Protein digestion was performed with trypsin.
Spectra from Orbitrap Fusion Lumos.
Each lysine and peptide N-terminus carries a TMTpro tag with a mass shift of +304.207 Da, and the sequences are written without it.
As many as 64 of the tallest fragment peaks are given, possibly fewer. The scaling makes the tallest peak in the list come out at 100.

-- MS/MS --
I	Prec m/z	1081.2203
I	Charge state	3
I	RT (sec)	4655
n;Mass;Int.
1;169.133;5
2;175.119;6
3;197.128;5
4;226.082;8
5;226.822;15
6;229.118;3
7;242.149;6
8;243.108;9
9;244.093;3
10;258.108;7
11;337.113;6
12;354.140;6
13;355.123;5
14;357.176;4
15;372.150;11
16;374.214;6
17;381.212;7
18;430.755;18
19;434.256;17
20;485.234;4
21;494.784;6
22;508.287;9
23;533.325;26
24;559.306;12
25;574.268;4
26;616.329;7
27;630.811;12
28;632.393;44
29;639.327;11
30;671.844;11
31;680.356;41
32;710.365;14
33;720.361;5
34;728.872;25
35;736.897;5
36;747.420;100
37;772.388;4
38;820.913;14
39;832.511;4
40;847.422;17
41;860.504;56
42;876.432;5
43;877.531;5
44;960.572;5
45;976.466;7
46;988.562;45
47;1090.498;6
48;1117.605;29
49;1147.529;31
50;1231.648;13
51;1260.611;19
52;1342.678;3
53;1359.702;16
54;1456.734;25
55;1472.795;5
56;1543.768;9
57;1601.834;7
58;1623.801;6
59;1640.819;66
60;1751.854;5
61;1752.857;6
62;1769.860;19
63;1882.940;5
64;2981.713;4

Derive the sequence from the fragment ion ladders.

The precursor ion (m/z 1081.2203, charge 3+) has a neutral mass of 3240.639 Da.

y series, read from the C-terminus, beginning at water plus a proton (19.018):
y1 175.119: +156.101 = R
y? 508.287: +333.168 = residues left unassigned
y? 639.327: +131.040 = M
y? 710.365: +71.038 = A
y? 847.422: +137.057 = H
y? 976.466: +129.044 = E
y? 1090.498: +114.032 = N
y? 1147.529: +57.031 = G
y? 1260.611: +113.082 = L/I
y? 1456.734: +196.123 = a gap that could be P + V
y? 1543.768: +87.034 = S
y? 1640.819: +97.051 = P
y? 1769.860: +129.041 = E
Remainder from the last y ion to MH+: 1471.79 = residues left unassigned

b series | from N-terminus | start H+ (1.007):
b1 434.256: +433.249 = E with the terminal +304.21
b2 533.325: +99.069 = V
b3 632.393: +99.068 = V
b4 747.420: +115.027 = D
b5 860.504: +113.084 = L/I
b6 988.562: +128.058 = Q
b7 1117.605: +129.043 = E
b8 1231.648: +114.043 = N
b9 1359.702: +128.054 = Q
b10 1472.795: +113.093 = L/I
b11 1601.834: +129.039 = E

What the steps support is EVVDLQENQLEPS(196.123 Da)LGNEHAM(333.168 Da)R; they leave the rest open. Mass does not tell L from I, so L stands for either.

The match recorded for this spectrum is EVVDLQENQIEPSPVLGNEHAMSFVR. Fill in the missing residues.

PV weighs 196.121, for the gap of 196.123.
SFV weighs 333.169, for the gap of 333.168.
The whole peptide comes to 3240.641 Da, against 3240.639 measured.

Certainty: near certain
Assignments: 169.133 (int(PV-CO)); 175.119 (y1); 197.128 (int(PV)); 226.082 (int(EN-H2O)); 229.118 (int(DL)); 242.149 (int(LQ)); 243.108 (int(NQ)); 244.093 (int(EN)); 258.108 (int(QE)); 354.140 (int(QEN-H2O)); 357.176 (int(DLQ)); 372.150 (int(QEN)); 381.212 (int(PSPV)); 434.256 (b1); 485.234 (int(LQEN)); 508.287 (y4); 533.325 (b2); 574.268 (y10^2+); 630.811 (y11^2+); 632.393 (b3); 639.327 (y5); 710.365 (y6); 720.361 (y13-NH3^2+); 728.872 (y13^2+); 747.420 (b4); 772.388 (y14^2+); 820.913 (y15^2+); 832.511 (a5); 847.422 (y7); 860.504 (b5); 876.432 (y16-H2O^2+); 960.572 (a6); 976.466 (y8); 988.562 (b6); 1090.498 (y9); 1117.605 (b7); 1147.529 (y10); 1231.648 (b8); 1260.611 (y11); 1342.678 (b9-NH3); 1359.702 (b9); 1456.734 (y13); 1472.795 (b10); 1543.768 (y14); 1601.834 (b11); 1623.801 (y15-NH3); 1640.819 (y15); 1751.854 (y16-H2O); 1752.857 (y16-H2O isotope); 1769.860 (y16)